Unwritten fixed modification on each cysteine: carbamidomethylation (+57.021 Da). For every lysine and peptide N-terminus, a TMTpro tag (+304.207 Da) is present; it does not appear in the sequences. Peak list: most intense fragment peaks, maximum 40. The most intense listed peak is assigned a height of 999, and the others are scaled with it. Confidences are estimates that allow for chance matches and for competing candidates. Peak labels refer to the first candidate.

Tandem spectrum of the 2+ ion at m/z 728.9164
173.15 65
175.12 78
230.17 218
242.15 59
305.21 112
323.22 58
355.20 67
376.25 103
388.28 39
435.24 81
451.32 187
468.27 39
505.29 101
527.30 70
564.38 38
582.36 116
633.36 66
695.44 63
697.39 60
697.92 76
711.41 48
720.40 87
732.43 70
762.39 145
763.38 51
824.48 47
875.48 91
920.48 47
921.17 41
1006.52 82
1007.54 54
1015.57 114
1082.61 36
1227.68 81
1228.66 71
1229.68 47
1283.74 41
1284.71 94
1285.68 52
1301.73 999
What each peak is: y1 451.32 | y2 582.36 | y3 695.44 | y4 824.48 | b1 376.25 | b2 505.29 | b3 633.36 | b4 762.39 | b5 875.48 | b6 1006.52 | y5-NH3++ 468.27 | prec-NH3++ 720.40 | tag ion 305.21
Likeliest peptide: AEQEIMK
Estimated confidence: 99%
Chemical formula: C51[13C]14H111N11[15N]4O19S; Calculated mass: 1455.8252 Da; Precursor mass error: -4.8 ppm; Intensity explained: 31%; Backbone bonds with an ion: 6 of 6; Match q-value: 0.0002

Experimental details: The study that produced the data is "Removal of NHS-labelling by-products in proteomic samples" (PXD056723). The study covers Homo sapiens and Bos taurus. Sample details: strain: Expi293; material: cell line tryptic peptides; treatment: Tris quench. Protein cleavage by trypsin. These are HCD spectra acquired on Orbitrap Ascend.